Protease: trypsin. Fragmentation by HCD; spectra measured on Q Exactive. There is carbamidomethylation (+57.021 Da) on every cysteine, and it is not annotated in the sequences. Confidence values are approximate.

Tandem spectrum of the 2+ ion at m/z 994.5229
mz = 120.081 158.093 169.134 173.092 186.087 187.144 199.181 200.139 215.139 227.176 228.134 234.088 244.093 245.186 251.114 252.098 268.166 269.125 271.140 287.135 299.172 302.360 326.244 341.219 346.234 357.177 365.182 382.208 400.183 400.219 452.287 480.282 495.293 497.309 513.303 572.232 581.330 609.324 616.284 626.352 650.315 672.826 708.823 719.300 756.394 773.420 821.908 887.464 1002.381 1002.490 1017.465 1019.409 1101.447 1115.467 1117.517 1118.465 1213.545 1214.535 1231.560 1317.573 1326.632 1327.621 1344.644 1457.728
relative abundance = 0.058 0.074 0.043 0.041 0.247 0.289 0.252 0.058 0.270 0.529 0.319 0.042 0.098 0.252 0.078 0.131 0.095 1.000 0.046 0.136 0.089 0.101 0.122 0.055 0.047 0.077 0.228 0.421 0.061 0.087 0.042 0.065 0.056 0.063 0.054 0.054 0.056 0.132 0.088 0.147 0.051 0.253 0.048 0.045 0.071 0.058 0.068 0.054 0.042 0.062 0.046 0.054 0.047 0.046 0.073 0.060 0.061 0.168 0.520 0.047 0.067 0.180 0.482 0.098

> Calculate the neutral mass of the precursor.
Neutral mass: 1987.031 Da; formula: (m/z − 1.00728) × 2.

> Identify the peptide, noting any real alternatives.
LLVGNEFNDDNIINATIL (almost certain)

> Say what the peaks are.
245.186 y2
346.234 y3
227.176 b2
326.244 b3
497.309 b5
626.352 b6
773.420 b7
887.464 b8
1002.490 b9
1117.517 b10
1231.560 b11
1344.644 b12
1457.728 b13
513.303 y5-H2O
480.282 b5-NH3
609.324 b6-NH3
756.394 b7-NH3
1213.545 b11-H2O
1214.535 b11-NH3
1326.632 b12-H2O
1327.621 b12-NH3
199.181 a2
158.093 int NA-CO
173.092 int AT
186.087 int NA
187.144 int TI-CO
200.139 int NI-CO
215.139 int TI
228.134 int NI
244.093 int NE
269.125 int NAT-H2O
271.140 int VGN
287.135 int NAT
299.172 int INA
341.219 int NII
400.183 int VGNE
400.219 int INAT
120.081 imm. F

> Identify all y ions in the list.
y2 and y3.

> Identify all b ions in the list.
b2, b3, b5, b6, b7, b8, b9, b10, b11, b12 and b13.

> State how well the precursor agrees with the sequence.
The error is +2.5 ppm relative to the theoretical m/z of 994.5204.